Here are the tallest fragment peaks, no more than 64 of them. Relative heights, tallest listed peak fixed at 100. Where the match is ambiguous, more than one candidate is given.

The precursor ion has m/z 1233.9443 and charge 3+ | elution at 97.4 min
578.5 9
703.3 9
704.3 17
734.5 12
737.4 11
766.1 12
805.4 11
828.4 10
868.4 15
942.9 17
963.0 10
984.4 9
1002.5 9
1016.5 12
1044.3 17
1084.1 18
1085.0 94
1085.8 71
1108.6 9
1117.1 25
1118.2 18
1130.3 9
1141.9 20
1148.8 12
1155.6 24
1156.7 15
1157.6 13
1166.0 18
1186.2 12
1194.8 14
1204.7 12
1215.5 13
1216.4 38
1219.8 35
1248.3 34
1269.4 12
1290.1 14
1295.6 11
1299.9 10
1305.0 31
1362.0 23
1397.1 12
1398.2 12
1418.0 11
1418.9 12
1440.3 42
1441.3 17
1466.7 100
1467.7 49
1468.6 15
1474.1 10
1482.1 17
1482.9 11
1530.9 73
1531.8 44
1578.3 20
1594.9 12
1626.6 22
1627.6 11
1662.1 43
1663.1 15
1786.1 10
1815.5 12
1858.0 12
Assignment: FTQAGSEVSALLGRIPSAVGYQPTLATDMGTM(+15.99)QER at M+1 [85%]
Monoisotopic mass: 3697.8080 Da
Protein's organism: Mus musculus
Precursor neutral mass: 3698.811 Da (M+1 peak)
Order not fixed by the main ion series: F1-Q3, G5-V8, A10-L11, P16-A18, V19-Y21, A26-D28, G30-R35
Ions assigned: 578.5: y(10)²⁺ | 703.3: b(7)-H2O | 704.3: b(7)-NH3 | 737.4: y(6) | 766.1: b(15)²⁺ | 868.4: y(7) | 1044.3: b(21)-H2O²⁺ | 1085.0: y(20)²⁺ or y(31)³⁺ | 1117.1: b(22)²⁺ | 1141.9: y(21)²⁺ | 1155.6: y(10) | 1156.7: y(10) 13C | 1166.0: b(23)²⁺ | 1204.7: b(12) | 1216.4: b(24)²⁺ | 1219.8: y(22)²⁺ | 1248.3: y(23)²⁺ | 1305.0: y(24)²⁺ | 1397.1: y(26)²⁺ | 1418.0: b(14) | 1418.9: b(14) 13C | 1440.3: y(27)²⁺ | 1466.7: y(13) | 1467.7: y(13) 13C | 1482.1: b(29)²⁺ | 1530.9: b(15) | 1531.8: b(15) 13C | 1594.9: y(14) | 1626.6: y(31)²⁺ | 1662.1: y(32)²⁺ | 1786.1: b(18)

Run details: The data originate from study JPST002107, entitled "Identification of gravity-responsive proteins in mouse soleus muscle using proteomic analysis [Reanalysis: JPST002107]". This sample is of Mus musculus origin. Proteins were cut into peptides with trypsin. Run on LTQ Orbitrap Elite, fragmented with CID. The fragment scans are low resolution (about ±0.5 m/z).